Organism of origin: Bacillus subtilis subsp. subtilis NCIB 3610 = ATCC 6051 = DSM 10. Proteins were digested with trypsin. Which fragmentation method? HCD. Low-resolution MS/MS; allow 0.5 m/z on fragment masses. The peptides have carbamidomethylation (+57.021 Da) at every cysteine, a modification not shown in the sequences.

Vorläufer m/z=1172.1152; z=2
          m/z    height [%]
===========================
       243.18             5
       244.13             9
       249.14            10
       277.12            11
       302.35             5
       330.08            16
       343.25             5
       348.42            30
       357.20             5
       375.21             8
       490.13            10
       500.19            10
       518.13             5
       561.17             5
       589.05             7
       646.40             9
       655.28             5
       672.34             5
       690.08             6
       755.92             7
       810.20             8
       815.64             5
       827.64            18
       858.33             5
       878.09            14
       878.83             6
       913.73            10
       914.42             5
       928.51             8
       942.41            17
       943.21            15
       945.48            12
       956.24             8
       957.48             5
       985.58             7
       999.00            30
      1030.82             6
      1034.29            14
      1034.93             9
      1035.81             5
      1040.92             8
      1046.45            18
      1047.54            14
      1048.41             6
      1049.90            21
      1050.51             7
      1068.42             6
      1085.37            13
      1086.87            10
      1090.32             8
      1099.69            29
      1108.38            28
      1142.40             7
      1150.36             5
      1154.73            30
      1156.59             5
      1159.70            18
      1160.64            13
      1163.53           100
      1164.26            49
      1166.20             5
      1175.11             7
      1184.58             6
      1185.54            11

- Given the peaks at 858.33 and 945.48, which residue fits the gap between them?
  The peaks are 87.15 apart, matching serine (S) with residue mass 87.03.

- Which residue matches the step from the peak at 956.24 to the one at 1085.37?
  Delta = 129.13; match: glutamate (E) (residue mass 129.04).

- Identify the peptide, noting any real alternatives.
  {"EFALGATHEEVITSLVRDEVK": "almost certain, 99%"}

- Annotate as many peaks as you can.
  1163.53 is precursor-H2O++; 827.64 is y14++ or b8+; 1159.70 is y10+; 1046.45 is y9+; 330.08 is b3-H2O+; 878.09 is y15++; 1047.54 is y9+ iso1; 1034.29 is y19++; 1160.64 is y10+ iso1; 1085.37 is b10+; 945.48 is y8+; 277.12 is b2+; 500.19 is b5-H2O+; 490.13 is y4+; 913.73 is y16++; 249.14 is a2+; 646.40 is y5+; 375.21 is y3+; 956.24 is b9+; 928.51 is a9+ or y8-NH3+; 1184.58 is b11+; 518.13 is b5+; 357.20 is y3-H2O+; 672.34 is b7-H2O+; 561.17 is a6+; 1156.59 is a11+; 858.33 is y7+

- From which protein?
  Proline--tRNA ligase (proS, O31755), residues 103 to 123.

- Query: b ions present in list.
  b2, b5, b9, b10 and b11.

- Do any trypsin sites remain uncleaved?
  Cleavage was missed after R17, for a total of 1.

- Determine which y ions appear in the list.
  y3, y4, y5, y7, y8, y9, y10, y15, y16 and y19.